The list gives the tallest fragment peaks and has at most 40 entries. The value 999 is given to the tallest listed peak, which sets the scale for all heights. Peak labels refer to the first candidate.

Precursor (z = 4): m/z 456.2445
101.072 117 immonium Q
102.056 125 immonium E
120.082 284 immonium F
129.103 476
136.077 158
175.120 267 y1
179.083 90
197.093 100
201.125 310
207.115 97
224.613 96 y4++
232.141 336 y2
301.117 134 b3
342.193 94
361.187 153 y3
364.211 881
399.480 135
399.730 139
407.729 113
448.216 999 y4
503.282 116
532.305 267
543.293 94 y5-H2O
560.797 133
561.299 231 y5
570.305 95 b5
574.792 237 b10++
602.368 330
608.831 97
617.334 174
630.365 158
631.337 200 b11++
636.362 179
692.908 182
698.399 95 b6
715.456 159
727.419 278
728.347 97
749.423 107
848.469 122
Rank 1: DGQIRKSSFELLSEGR, probability 0.99
Modified residues: none; Cleavages seen: 9 of 15; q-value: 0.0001; Source protein: Electron transfer flavoprotein subunit alpha (DEACI_0460, A0A8S0WVS4); Position in protein: 13-28; Precursor neutral mass: 1820.949 Da; Stretches of unproven order: D1-Q3, I4-R5, S7-E10

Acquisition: The sample comes from Acididesulfobacillus acetoxydans. Acididesulfobacillus acetoxydans, an acidophilic sulfate reducer, was grown with nitrate or sulfate as electron acceptor to find enzymes of dissimilatory nitrate reduction to ammonium. Comparative proteomics of four biological replicates per condition was performed. Conditions of this sample: strain: DSM 29876; material: cells; medium: anoxic basal medium with glycerol and yeast extract; time: mid-exponential phase; treatment: sulfate as electron acceptor (20 mM sulfate). Enzymatic digestion was performed using trypsin. Instrument used: Orbitrap Exploris 480. Fragmentation used: HCD.